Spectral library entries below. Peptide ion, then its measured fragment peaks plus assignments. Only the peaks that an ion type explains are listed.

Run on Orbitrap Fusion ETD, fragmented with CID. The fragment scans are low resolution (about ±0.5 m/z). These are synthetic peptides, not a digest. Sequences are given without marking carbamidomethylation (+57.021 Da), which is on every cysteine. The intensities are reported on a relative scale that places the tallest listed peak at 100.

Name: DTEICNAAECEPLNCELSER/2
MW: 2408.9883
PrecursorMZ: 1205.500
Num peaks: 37
391.3 6 y3
504.3 5 y4
787.3 5 b7-NH3
793.4 14 y6
804.3 9 b7
857.4 5 b8-H2O
858.3 7 b8-NH3
875.3 8 b8
907.4 16 y7
976.5 12 y16^2+
986.4 5 b9-H2O
987.3 7 b9-NH3
1004.3 10 b9
1033.1 10 y17^2+
1100.5 4 y9-NH3
1117.5 100 y9
1118.5 24 y9 isotope
1147.5 5 b10-NH3
1164.5 9 b10
1246.5 21 y10
1247.5 5 y10 isotope
1275.5 7 b11-H2O
1276.4 10 b11-NH3
1293.4 32 b11
1294.5 5 b11 isotope
1406.6 34 y11
1407.6 9 y11 isotope
1503.6 8 b13
1517.7 4 y12-H2O
1518.7 4 y12-NH3
1535.6 35 y12
1536.6 11 y12 isotope
1606.7 25 y13
1607.6 9 y13 isotope
1617.6 6 b14
1677.8 9 y14
1791.7 6 y15
Posterior probability: 0.99

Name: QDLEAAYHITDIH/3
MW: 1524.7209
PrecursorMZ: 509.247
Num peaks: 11
269.1 14 y2
449.8 8 y7^2+
469.2 5 b4-NH3
485.3 16 y4 or y8^2+
503.3 100 parent-H2O^3+
520.9 26 y9^2+
540.2 5 b5-NH3
585.3 16 y10^2+
620.4 26 b11-H2O^2+
629.4 11 b11^2+
641.8 6 y11^2+
Posterior probability: 0.99

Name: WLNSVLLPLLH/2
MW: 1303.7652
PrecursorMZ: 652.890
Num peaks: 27
272.2 8 a2
300.1 8 b2
414.2 6 b3
479.3 46 y4
480.3 4 y4 isotope
483.3 3 b4-H2O
501.3 4 b4
572.4 5 a5
582.3 28 b5-H2O
592.4 32 y5
593.4 4 y5 isotope
600.3 32 b5
601.3 4 b5 isotope
643.7 15 parent-H2O^2+
695.4 4 b6-H2O
696.4 7 b6-NH3
705.5 100 y6
706.4 13 y6 isotope
713.4 13 b6
804.5 11 y7
808.5 6 b7-H2O
809.4 16 b7-NH3
826.5 14 b7
891.5 9 y8
892.5 3 y8 isotope
1005.6 34 y9
1006.6 8 y9 isotope
Posterior probability: 0.99